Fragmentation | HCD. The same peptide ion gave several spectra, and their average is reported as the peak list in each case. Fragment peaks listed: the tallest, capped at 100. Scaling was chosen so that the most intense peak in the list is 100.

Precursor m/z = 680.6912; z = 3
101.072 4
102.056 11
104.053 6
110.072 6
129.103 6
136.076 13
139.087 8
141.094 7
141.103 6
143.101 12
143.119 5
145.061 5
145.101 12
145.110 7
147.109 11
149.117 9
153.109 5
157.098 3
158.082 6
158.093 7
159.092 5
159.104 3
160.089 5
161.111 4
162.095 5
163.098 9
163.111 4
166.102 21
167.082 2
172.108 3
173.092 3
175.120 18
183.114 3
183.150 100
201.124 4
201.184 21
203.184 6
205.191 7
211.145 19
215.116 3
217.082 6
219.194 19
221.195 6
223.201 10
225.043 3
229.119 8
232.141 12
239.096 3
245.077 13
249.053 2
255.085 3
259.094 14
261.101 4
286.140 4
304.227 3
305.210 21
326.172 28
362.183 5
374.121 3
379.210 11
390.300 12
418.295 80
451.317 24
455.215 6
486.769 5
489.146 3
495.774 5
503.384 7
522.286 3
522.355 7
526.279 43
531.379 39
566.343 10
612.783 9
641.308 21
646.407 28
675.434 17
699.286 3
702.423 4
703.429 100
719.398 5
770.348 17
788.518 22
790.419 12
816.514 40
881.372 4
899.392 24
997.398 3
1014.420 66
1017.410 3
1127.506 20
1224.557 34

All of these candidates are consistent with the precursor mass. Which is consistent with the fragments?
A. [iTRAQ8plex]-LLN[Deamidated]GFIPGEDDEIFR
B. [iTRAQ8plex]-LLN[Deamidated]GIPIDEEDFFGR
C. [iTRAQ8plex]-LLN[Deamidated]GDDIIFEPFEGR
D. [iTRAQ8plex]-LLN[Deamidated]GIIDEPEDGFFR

B. Match counts for b and y ions: 5 for A, 16 for B, 6 for C and 11 for D.

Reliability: secure
Peak labels:
Imm-E: 102.056
y1-NH3: 158.093
y1: 175.120
internal IP-CO: 183.150
internal LN[Deamidated]-CO: 201.124
internal IP: 211.145
y2-NH3: 215.116
internal DE-CO: 217.082
internal LN[Deamidated]: 229.119
y2: 232.141
internal DE: 245.077
internal EE: 259.094
internal LN[Deamidated]G: 286.140
cleaved tag: 305.210
internal PID: 326.172
y3-NH3: 362.183
internal DEE: 374.121
y3: 379.210
a1: 390.300
b1: 418.295
internal PIDE: 455.215
internal DEED: 489.146
a2: 503.384
y4: 526.279
b2: 531.379
y10 2+: 612.783
y5: 641.308
b3: 646.407
a4: 675.434
internal PIDEED: 699.286
b4: 703.429
y6: 770.348
a5: 788.518
b5: 816.514
y7-H2O: 881.372
y7: 899.392
y8-NH3: 997.398
y8: 1014.420
y9: 1127.506
y10: 1224.557